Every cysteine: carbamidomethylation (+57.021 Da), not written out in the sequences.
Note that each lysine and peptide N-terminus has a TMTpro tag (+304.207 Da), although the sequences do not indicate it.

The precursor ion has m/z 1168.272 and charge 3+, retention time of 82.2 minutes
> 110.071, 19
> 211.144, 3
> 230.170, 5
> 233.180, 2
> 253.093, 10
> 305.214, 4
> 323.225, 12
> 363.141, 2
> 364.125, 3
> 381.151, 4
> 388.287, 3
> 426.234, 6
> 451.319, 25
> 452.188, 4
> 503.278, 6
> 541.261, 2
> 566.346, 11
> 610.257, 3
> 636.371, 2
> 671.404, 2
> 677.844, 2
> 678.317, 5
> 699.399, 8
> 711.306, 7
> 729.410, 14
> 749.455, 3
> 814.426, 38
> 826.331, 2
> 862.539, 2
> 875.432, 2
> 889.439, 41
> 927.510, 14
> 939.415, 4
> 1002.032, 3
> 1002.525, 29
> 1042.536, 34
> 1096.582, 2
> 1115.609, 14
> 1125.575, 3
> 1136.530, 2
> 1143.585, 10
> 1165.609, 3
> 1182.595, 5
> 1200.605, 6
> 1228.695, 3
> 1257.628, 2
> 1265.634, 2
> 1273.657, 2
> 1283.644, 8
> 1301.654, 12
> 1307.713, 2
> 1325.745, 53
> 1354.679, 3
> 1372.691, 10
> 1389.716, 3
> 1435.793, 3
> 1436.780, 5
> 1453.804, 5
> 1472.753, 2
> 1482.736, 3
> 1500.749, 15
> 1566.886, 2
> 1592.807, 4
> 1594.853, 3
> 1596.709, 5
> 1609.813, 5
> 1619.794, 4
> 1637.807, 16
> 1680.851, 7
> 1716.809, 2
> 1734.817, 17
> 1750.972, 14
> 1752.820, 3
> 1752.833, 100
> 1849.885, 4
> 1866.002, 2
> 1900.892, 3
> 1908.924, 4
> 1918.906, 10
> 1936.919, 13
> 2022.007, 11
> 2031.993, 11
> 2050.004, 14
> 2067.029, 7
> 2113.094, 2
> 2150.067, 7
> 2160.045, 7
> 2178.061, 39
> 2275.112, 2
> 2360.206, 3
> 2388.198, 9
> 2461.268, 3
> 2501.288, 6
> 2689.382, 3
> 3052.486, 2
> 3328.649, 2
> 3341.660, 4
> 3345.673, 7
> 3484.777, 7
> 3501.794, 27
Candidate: Q(-nh3)SPVDIDTGTAQHDPSLQPLLICYDK 70%
Labelled peaks: 1752.833 [b14]; 1325.745 [y8]; 889.439 [y4]; 2178.061 [b18]; 814.426 [b5]; 1042.536 [b7]; 1002.525 [y5]; 451.319 [y1]; 110.071 [imm. H]; 1734.817 [b14-H2O]; 1637.807 [b13]; 1500.749 [b12]; 1115.609 [y6]; 2050.004 [b17]; 729.410 [y3]; 1750.972 [y12]; 927.510 [b6]; 1936.919 [b16]; 1301.654 [b10]; 566.346 [y2]; 2022.007 [a17]; 2031.993 [b17-H2O]; 253.093 [internal-HD]; 1372.691 [b11]; 1143.585 [b8]; 1918.906 [b16-H2O]; 2388.198 [b20]; 699.399 [b4]; 1283.644 [b10-H2O]; 2150.067 [a18]; 2160.045 [b18-H2O]; 426.234 [internal-PSLQ]; 2501.288 [b21]; 1200.605 [b9]; 503.278 [b2]; 1609.813 [a13]; 1182.595 [b9-H2O]; 1453.804 [y9]; 1436.780 [y9-NH3]; 1619.794 [b13-H2O]; 1908.924 [a16]; 305.214 [whole tag]; 381.151 [internal-QHD]; 1849.885 [b15]; 452.188 [internal-AQHD]; 2360.206 [y18]; 1354.679 [b11-H2O]; 1228.695 [y7]; 2461.268 [y19]; 1435.793 [y9-H2O]; 1125.575 [b8-H2O]; 1482.736 [b12-H2O]; 1002.032 [y14++]; 211.144 [internal-PL]; 2689.382 [y21]; 671.404 [a4]; 1273.657 [a10]; 1472.753 [a12]; 2275.112 [b19]; 636.371 [internal-PSLQPL]; 1566.886 [y10]; 3052.486 [b25]; 2113.094 [y15-H2O]; 1866.002 [y13]

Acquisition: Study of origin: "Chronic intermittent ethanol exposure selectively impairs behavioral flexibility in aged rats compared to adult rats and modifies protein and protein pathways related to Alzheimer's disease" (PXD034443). The sample was taken from Rattus norvegicus. Experimental condition: material: hippocampus; time: young adult (8 weeks old at start); tmt mix: ethanol gavage and water gavage rats; fraction: 23. The enzyme used for digestion was trypsin. Instrument used: Q Exactive HF.